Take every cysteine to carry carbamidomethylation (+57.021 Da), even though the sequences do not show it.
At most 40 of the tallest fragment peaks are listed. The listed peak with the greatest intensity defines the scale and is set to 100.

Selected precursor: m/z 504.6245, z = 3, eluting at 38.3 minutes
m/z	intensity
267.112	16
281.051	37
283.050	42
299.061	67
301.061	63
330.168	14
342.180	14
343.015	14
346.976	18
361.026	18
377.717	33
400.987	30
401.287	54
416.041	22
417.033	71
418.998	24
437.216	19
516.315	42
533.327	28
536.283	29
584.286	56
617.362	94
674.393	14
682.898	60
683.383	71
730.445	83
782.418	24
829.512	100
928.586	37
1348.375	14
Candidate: FGLEHVVLTDLIR, secure
Modified residues: none
Matched intensity: 53%
Bond coverage: 8 of 12
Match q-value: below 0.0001
Protein match: Aspartate--tRNA(Asp/Asn) ligase (aspS, A0A7Y4MUL5)
Location: 299-311
Protein's organism: Myxococcus xanthus
Neutral mass: 1510.852 Da
Order not fixed by the main ion series: G2-E4, L11-R13
What each peak is:
330.168  int. LTD
342.180  b6++
401.287  y3
437.216  int. GLEH
516.315  y4
533.327  y9++
584.286  b5
617.362  y5
674.393  y12-NH3++
682.898  y12++
730.445  y6
782.418  b7
829.512  y7
928.586  y8

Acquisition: Material from Myxococcus xanthus was analysed. Sample details: material: cells; treatment: biotin 100 µM and cephalexin 35 µg/ml; time: 4 h; medium: 1% CTT liquid medium; extract: streptavidin enrichment of biotinylated proteins, on-bead tryptic digest. Enzyme: trypsin. The fragmentation method was HCD, and the measurements were made on Orbitrap Exploris 480.